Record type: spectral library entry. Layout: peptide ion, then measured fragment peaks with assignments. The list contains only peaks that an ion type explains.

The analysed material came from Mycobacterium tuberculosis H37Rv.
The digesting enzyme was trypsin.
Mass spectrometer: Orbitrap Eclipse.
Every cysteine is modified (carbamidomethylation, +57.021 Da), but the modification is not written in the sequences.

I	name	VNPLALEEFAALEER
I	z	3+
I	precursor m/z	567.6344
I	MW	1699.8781
n, ProductMz, Intensity, ion
1, 120.081, 999, immonium F
2, 175.119, 222, y1
3, 214.119, 118, b2
4, 282.181, 181, int PLA
5, 304.163, 208, y2
6, 424.259, 88, b4
7, 433.205, 254, y3
8, 443.214, 157, int ALEE
9, 495.293, 106, b5
10, 546.291, 373, y4
11, 608.377, 94, b6
12, 617.326, 635, y5
13, 653.356, 149, int PLALEE
14, 688.365, 525, y6
15, 835.433, 240, y7
16, 866.456, 149, b8
17, 964.476, 111, y8
18, 1093.510, 98, y9
19, 1277.652, 97, y11
Confidence: 99%

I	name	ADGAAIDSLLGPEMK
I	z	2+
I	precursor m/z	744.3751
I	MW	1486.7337
n, ProductMz, Intensity, ion
1, 129.102, 321, y1-H2O
2, 130.086, 336, y1-NH3
3, 147.113, 338, y1
4, 187.072, 234, b2
5, 244.093, 999, b3
6, 278.154, 274, y2
7, 284.197, 850, int LLG
8, 313.188, 273, int GAAI
9, 315.131, 491, b4
10, 504.249, 547, y4
11, 561.272, 863, y5
12, 674.354, 503, y6
13, 874.478, 356, y8
14, 989.498, 814, y9
15, 1102.585, 333, y10
16, 1173.622, 234, y11
Confidence: 99%

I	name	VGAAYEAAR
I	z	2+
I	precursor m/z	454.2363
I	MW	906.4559
n, ProductMz, Intensity, ion
1, 129.101, 291, a2
2, 136.075, 278, immonium Y
3, 157.096, 408, b2
4, 175.118, 999, y1
5, 228.134, 215, b3
6, 317.192, 228, y3
7, 446.234, 860, y4
8, 609.297, 484, y5
9, 680.335, 269, y6
10, 751.368, 254, y7
11, 808.390, 824, y8
Confidence: 99%

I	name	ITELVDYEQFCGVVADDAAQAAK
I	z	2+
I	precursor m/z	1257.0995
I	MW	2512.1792
n, ProductMz, Intensity, ion
1, 120.082, 94, immonium F
2, 129.102, 167, y1-H2O
3, 130.086, 117, y1-NH3
4, 136.076, 131, immonium Y
5, 147.112, 96, y1
6, 197.128, 636, b2-H2O
7, 200.101, 125, int AQ
8, 213.086, 146, int TE-H2O
9, 215.139, 279, b2
10, 231.097, 339, int TE
11, 251.103, 193, int DY-CO
12, 271.140, 142, int AAQ
13, 279.099, 131, int DY
14, 289.189, 265, y3
15, 293.115, 124, int YE
16, 317.130, 150, int CGV
17, 326.172, 999, b3-H2O
18, 328.186, 171, int LVD
19, 342.177, 121, int AAQA
20, 344.183, 955, b3
21, 373.135, 129, int ADDA
22, 408.141, 143, int DYE
23, 417.246, 152, y4
24, 443.250, 181, int TELV
25, 457.266, 164, b4
26, 488.283, 188, y5
27, 559.322, 311, y6
28, 860.408, 427, y9
29, 959.481, 160, y10
30, 960.486, 183, y10 M+1
31, 1115.572, 156, y12
Confidence: 99%

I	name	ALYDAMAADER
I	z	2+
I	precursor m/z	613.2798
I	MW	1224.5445
n, ProductMz, Intensity, ion
1, 136.076, 829, immonium Y
2, 157.134, 889, a2
3, 175.119, 356, y1
4, 185.129, 349, b2
5, 258.109, 102, int AAD
6, 304.162, 892, y2
7, 350.136, 253, int YDA
8, 389.150, 68, int DAMA
9, 419.189, 64, y3
10, 463.220, 81, b4
11, 490.227, 254, y4
12, 561.265, 578, y5
13, 692.305, 593, y6
14, 763.341, 868, y7
15, 878.368, 999, y8
16, 1041.431, 939, y9
Confidence: 99%